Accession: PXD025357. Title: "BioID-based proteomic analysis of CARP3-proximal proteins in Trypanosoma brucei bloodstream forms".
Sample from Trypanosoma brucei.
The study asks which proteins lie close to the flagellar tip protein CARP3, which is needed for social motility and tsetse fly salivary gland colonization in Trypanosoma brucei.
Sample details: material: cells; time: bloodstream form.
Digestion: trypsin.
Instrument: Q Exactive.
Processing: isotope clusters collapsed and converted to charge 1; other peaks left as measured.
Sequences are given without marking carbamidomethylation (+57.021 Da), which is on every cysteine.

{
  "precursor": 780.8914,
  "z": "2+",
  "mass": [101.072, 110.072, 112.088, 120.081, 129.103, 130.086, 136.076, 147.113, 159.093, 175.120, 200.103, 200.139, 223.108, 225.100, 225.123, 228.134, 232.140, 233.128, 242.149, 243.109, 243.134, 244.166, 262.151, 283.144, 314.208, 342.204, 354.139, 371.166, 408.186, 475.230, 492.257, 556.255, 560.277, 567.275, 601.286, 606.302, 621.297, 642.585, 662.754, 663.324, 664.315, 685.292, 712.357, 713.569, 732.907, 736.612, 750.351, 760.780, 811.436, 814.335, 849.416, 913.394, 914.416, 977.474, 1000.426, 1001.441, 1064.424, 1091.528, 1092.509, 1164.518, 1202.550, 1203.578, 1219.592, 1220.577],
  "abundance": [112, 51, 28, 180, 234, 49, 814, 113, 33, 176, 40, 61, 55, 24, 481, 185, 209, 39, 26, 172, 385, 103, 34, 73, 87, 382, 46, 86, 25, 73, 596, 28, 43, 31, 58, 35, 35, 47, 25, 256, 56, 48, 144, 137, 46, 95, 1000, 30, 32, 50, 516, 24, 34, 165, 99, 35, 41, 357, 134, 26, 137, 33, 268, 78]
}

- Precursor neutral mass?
  The calculation (m/z − 1.00728) × 2 returns 1559.768 Da.

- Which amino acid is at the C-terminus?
  That is arginine (R).

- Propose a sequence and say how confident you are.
  [Acetyl]-SLVQNQVSGNPYGR
Reliability: confident, 99%

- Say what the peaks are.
  y7: 750.351
Imm-Y: 136.076
y4: 492.257
y8: 849.416
b2-H2O: 225.123
b2: 243.134
b3: 342.204
y10: 1091.528
y11: 1219.592
y6: 663.324
y2: 232.140
internal VQ: 228.134
y1: 175.120
internal QN: 243.109
y9: 977.474
b6: 712.357
y11-NH3: 1202.550
Imm-Q: 101.072
a3: 314.208
internal QNQ: 371.166
y4-NH3: 475.230
internal VQ-CO: 200.139
y11-H2O^2: 601.286
y5: 606.302
b7: 811.436
b5-NH3: 567.275
Imm-R-NH3: 112.088

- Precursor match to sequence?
  Expected m/z 780.8919; deviation -0.6 ppm.

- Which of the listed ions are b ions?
  b2, b3, b6 and b7.

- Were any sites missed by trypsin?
  Zero missed sites.

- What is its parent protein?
  Damage-control phosphatase ARMT1-like metal-binding domain-containing protein (Tb07.27E10.470, Q57ZG8), residues 2 to 15.